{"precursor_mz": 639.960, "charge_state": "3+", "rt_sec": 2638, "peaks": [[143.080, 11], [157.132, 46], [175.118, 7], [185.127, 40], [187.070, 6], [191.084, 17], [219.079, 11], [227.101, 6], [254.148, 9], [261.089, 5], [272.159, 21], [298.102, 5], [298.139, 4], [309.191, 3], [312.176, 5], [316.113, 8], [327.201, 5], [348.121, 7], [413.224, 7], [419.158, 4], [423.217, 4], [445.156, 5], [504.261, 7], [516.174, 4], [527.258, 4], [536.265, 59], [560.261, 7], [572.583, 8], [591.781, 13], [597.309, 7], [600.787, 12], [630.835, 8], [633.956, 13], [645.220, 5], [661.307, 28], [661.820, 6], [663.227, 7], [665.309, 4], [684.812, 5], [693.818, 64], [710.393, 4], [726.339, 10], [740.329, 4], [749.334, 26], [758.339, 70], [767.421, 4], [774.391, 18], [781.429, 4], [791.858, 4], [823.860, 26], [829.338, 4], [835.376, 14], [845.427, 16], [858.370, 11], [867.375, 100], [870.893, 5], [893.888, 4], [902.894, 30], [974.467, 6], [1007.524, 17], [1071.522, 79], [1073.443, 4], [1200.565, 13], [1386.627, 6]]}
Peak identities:
y1+ +R	175.12
y2+ +H	312.18
y3+ +T	413.22
y4+ +M(ox)	560.26
y5+ +T	661.31
y6+ +L	774.39
y7+ +A	845.43
y7++	423.22
y8+ +E	974.47
y9+ +P	1071.52
y9++	536.27
y10+ +E	1200.57
y10++	600.79
y11++ +E	665.31
y12+ +G	1386.63
y12++	693.82
y13++ +E	758.34
y14++ +M	823.86
y15++ +S	867.38
y16++ +A	902.89
b2+ +LA	185.13
b3+ +S	272.16
b10+	1073.44
y5-CH4SO+	597.31
y6-CH4SO+	710.39
y7-CH4SO+	781.43
y9-CH4SO+	1007.52
y9-H2O++	527.26
y10-H2O++	591.78
y12-CH4SO++	661.82
y12-H2O++	684.81
y13-CH4SO++	726.34
y13-H2O++	749.33
y14-CH4SO++	791.86
y15-CH4SO++	835.38
y15-H2O++	858.37
y16-CH4SO++	870.89
y16-H2O++	893.89
b3-H2O+	254.15
b8-H2O+	829.34
a2+	157.13
parent-H2O+++	633.96
internal EG	187.07
internal SM-CO	191.08
internal SM	219.08
internal EP	227.10
internal ME	261.09
internal EGE-H2O	298.10
internal PEA	298.14
internal EGE	316.11
internal SME	348.12
internal ASME	419.16
internal EGEE	445.16
Top candidate: LASMEGEEPEALTM(ox)THR
Posterior probability: 0.99
Modifications: oxidation on M14; Monoisotopic mass: 1916.8608 Da; Matched intensity: 93%; Bond coverage: 16 of 16; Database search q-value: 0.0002; Observed mass: 1916.858 Da; Order not shown by the fragments: none

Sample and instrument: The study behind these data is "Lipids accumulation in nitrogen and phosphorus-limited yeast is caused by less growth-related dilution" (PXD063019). The study covers Yarrowia lipolytica and Rhodotorula toruloides. Experimental condition: strain: IFO0880; material: cells; method: label-free data-dependent acquisition, Orbitrap Fusion Lumos. Protease: trypsin. The method of fragmentation was HCD.